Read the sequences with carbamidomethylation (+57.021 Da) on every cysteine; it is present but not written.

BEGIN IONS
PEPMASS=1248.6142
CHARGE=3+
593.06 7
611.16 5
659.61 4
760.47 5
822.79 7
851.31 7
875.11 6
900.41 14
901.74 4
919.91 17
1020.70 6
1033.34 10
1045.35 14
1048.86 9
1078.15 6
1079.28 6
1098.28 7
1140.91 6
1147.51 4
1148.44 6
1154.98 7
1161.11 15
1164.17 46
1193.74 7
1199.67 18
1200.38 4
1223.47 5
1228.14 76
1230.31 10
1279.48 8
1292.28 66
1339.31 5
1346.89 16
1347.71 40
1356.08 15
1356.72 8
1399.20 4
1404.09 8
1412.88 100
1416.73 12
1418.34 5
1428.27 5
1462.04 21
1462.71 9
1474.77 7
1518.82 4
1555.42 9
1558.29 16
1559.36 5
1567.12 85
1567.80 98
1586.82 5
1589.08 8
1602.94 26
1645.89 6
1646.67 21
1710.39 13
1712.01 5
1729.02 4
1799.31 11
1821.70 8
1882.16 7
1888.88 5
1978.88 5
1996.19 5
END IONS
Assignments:
mz,ion
593.06,b5-H2O+
611.16,b5+
900.41,y7+
919.91,y17++
1033.34,b9+
1045.35,y31+++
1140.91,y34+++
1154.98,y22-H2O++
1164.17,y22++
1199.67,y23++
1200.38,b11-H2O+
1223.47,y10-H2O+
1228.14,y24++
1292.28,y26++
1356.08,y27++ or b28-H2O++
1404.09,y28-NH3++ or y28-H2O++
1412.88,y28++
1462.04,y29++
1474.77,b15+
1518.82,y30++
1558.29,y31-H2O++
1567.80,y31++
1602.94,y32++
1646.67,y33++
1799.31,b35++
Proposed peptide: CYESAPLVIQGAGAGNDTTAAGVLADILDLQDLFHK
Match confidence: 0.99
Modifications: only the fixed ones | Formula: C164H259N43O55S | Calculated monoisotopic mass: 3742.8512 Da | Mass error: -8.1 ppm | Explained intensity: 62% | Cleavages seen: 16 of 35

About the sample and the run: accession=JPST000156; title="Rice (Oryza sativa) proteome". Sample from Oryza sativa. Conditions of this sample: material: undifferentiated cultured cells; extract: tryptic digest; fraction: IEF fraction 1. Proteins were digested with trypsin. Analysis was carried out on LTQ Orbitrap. Fragment m/z values are accurate only to about 0.5.